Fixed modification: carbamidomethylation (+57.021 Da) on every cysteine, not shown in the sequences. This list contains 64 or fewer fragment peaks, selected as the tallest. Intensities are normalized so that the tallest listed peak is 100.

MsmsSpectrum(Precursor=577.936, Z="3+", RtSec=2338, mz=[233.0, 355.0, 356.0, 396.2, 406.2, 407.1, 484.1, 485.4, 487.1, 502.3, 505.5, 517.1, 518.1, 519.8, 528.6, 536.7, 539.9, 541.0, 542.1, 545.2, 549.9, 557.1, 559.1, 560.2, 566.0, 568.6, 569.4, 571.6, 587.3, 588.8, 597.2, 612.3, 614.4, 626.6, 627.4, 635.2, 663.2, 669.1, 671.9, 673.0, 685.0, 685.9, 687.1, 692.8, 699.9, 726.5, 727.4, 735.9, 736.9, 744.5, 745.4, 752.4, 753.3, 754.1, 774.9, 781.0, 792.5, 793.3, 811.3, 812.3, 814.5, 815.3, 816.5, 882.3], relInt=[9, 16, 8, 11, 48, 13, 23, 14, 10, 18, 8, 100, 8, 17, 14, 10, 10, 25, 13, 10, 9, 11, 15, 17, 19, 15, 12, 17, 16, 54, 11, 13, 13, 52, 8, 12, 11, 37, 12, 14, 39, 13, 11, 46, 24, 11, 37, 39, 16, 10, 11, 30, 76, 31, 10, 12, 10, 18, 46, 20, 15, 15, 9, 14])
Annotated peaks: 484.1 = y4, 517.1 = y9^2, 568.6 = b10^2, 597.2 = y5, 614.4 = y11^2 or a5, 671.9 = y12^2, 744.5 = y6, 793.3 = b14^2 or y14^2
Peptide: FLQ(deam)DHGSDSFLAEHK (moderate)
Measured neutral mass: 1730.786 Da

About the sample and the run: The proteins underwent trypsin digestion. Fragmentation method: CID. Fragments were measured at unit resolution, so match them within 0.5 m/z.